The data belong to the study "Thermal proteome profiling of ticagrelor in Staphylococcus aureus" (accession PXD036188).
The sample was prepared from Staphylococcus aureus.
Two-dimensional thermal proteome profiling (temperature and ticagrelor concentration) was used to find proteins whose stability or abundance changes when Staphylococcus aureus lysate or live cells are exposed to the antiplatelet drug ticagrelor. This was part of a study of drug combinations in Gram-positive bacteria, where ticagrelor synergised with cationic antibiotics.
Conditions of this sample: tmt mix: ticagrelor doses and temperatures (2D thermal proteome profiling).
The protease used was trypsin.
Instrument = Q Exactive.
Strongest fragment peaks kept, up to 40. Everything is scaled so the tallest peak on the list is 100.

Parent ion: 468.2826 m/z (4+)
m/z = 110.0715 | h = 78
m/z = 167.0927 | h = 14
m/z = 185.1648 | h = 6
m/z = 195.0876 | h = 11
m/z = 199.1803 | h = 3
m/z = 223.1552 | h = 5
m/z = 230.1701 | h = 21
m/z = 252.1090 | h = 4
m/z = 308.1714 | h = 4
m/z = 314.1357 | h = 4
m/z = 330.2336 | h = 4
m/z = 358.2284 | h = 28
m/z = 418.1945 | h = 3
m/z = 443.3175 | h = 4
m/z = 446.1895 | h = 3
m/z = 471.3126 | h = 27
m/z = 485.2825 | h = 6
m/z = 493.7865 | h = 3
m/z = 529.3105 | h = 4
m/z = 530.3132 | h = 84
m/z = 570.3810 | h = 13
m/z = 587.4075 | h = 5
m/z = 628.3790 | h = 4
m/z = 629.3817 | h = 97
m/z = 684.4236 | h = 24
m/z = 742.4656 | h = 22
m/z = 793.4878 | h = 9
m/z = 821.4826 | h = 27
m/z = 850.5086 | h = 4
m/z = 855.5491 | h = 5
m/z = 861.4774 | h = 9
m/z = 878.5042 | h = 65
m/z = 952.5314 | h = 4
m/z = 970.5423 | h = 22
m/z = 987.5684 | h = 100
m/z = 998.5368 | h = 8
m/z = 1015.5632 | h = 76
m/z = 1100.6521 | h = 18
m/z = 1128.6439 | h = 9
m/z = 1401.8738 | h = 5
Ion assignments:
110.07  imm H
167.09  int. HG-CO
195.09  int. HG
230.17  whole tag
252.11  int. NH
308.17  int. GHI
330.23  a1
358.23  b1
443.32  a2
446.19  int. NHGH
471.31  b2
530.31  y3
570.38  b3
629.38  y4
684.42  b4
742.47  y5
793.49  a5
821.48  b5
850.51  a6
855.55  y6
861.48  b6-NH3
878.50  b6
987.57  a7
998.54  b7-NH3
1015.56  b7
1100.65  a8
1128.64  b8
Peptide call: [TMT6plex]-QLVNHGHILVD[Dehydrated]GK[TMT6plex], probability 0.90
Modified residues: a TMT 6/10/11-plex tag on the N-terminus, dehydration on D11 and a TMT 6/10/11-plex tag on K13 | Elemental formula: C79[13C]8H142N22[15N]2O21 | Calculated mass: 1869.0990 Da | Error: +1.2 ppm | Explained intensity: 92% | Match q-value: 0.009 | Protein's organism: Staphylococcus aureus | Observed mass: 1869.101 Da | Order not fixed by the main ion series: D11-K13